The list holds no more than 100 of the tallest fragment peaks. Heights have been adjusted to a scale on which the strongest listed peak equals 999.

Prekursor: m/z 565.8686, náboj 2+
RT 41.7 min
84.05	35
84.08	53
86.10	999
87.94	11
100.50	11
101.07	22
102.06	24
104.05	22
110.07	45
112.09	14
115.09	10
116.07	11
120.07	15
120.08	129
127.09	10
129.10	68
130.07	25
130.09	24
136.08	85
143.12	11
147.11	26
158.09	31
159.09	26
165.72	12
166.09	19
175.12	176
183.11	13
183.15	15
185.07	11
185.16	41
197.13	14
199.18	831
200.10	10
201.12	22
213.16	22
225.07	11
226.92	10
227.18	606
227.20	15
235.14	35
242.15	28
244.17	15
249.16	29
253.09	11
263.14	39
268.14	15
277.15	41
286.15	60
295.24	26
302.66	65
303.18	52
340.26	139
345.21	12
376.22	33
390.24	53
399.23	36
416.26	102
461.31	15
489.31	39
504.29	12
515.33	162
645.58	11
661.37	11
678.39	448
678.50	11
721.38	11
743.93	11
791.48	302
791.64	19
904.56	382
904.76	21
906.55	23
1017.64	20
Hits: {"LILLYVIQR": "near certain"}
Mods: none | Theoretical neutral mass: 1129.7223 Da | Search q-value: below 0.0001 | Taxon: Echinococcus multilocularis | Order not shown by the fragments: none
Fragment assignments: {"175.12": "y1 +R", "303.18": "y2 +Q", "416.26": "y3 +I", "515.33": "y4 +V", "678.39": "y5 +Y", "791.48": "y6 +L", "904.56": "y7 +L", "1017.64": "y8 +I", "227.18": "b2 +LI", "340.26": "b3 +L", "158.09": "y1-NH3", "286.15": "y2-NH3", "399.23": "y3-NH3", "661.37": "y5-NH3", "199.18": "a2", "185.16": "int. VI-CO", "213.16": "int. VI", "235.14": "int. YV-CO", "242.15": "int. IQ", "249.16": "int. LY-CO", "263.14": "int. YV", "277.15": "int. LY", "376.22": "int. LYV", "390.24": "int. LLY", "489.31": "int. LLYV", "84.05": "Imm-Q-NH3", "86.10": "Imm-L/I", "101.07": "Imm-Q", "112.09": "Imm-R-NH3", "136.08": "Imm-Y"}

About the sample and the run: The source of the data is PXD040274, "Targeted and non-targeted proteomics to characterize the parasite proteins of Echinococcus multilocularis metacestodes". The sample material stems from Echinococcus multilocularis. Vesicle tissue lysed in 8 M urea, reduced, alkylated, short SDS-PAGE, lane cut into five slices, in-gel trypsin digestion; nanoLC C18 40-min gradient on Q Exactive, data-dependent top-10 label-free acquisition. Conditions of this sample: material: metacestode vesicle tissue; method: nanoLC C18, Q Exactive, data-dependent label-free. Proteolysis: trypsin. Which fragmentation method? HCD.